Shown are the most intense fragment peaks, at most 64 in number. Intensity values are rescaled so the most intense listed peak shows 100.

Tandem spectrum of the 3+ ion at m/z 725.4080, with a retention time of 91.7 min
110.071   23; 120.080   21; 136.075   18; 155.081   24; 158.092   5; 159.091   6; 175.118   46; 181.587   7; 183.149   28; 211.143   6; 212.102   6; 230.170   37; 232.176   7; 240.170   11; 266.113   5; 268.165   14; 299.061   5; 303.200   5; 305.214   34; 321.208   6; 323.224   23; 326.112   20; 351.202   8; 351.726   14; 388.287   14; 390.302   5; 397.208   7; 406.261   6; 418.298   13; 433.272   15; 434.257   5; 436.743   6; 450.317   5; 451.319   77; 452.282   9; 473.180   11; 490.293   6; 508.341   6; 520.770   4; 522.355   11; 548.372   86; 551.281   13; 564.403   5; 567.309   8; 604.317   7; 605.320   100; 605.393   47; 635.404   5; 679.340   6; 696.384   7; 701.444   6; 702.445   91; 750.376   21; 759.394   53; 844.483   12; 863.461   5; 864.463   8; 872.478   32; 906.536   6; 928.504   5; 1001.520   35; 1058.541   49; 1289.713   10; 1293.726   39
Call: (+304.21)-QGDPGIEGPIGFPGPK(+304.21)
Conf.: confident
Also possible: none close
Formula: C87[13C]14H158N20[15N]4O28 | Theoretical neutral mass: 2173.2028 Da | Mass error: -0.3 ppm | Bond coverage: 12 of 15 | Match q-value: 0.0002 | Protein: Collagen alpha-2(VI) chain (Col6a2, Q02788) | Location: 300-315 | Observed mass: 2173.202 Da | Order not fixed by the main ion series: P4-G5, P9-I10, G11-F12
Marked peaks: 451.319 -> y1 | 548.372 -> y2 | 605.393 -> y3 | 303.200 -> y3^2+ | 702.445 -> y4 | 351.726 -> y4^2+ | 906.536 -> y6 | 433.272 -> b1 | 490.293 -> b2 | 605.320 -> b3 | 759.394 -> b5 | 872.478 -> b6 | 1001.520 -> b7 | 1058.541 -> b8 | 844.483 -> a6 | 155.081 -> internal PG | 183.149 -> internal PI-CO | 211.143 -> internal PI | 268.165 -> internal PGI | 397.208 -> internal PGIE | 551.281 -> internal PGIEGP | 120.080 -> immonium F | 305.214 -> cleaved tag

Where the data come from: Taxon: Mus musculus. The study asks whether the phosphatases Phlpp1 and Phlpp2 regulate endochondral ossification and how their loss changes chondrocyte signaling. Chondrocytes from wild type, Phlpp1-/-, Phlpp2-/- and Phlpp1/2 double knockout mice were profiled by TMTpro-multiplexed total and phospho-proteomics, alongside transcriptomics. Protease: trypsin. Instrument used: Orbitrap Fusion Lumos.